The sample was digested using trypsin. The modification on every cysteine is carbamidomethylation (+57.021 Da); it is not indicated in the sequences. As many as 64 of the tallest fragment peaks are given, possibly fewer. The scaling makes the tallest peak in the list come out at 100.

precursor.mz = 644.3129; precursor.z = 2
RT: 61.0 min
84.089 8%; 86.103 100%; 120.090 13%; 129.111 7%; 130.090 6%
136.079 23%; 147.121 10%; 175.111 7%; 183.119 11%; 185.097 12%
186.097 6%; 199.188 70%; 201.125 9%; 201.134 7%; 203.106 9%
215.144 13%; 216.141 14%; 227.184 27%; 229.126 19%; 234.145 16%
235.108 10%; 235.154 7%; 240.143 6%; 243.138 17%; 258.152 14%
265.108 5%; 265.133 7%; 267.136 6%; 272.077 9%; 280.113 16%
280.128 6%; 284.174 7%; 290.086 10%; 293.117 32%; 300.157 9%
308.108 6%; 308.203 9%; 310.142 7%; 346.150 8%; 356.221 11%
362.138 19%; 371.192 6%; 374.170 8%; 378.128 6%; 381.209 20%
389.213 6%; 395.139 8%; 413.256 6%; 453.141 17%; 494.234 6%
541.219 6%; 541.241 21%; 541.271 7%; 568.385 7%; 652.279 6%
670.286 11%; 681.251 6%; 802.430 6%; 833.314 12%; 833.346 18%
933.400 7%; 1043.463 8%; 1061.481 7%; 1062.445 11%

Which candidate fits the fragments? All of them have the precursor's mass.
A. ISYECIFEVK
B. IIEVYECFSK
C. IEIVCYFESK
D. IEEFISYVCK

IIEVYECFSK, choice B.

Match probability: 99%
Labelled peaks: y1-NH3 130.09, immonium Y 136.08, a2 199.19, y2-H2O 216.14, b2 227.18, y2 234.15, b3 356.22, y3 381.21, int CFS 395.14, int YEC 453.14, y4 541.24, y5-H2O 652.28, y5 670.29, y6 833.35, y8-H2O 1043.46, y8 1061.48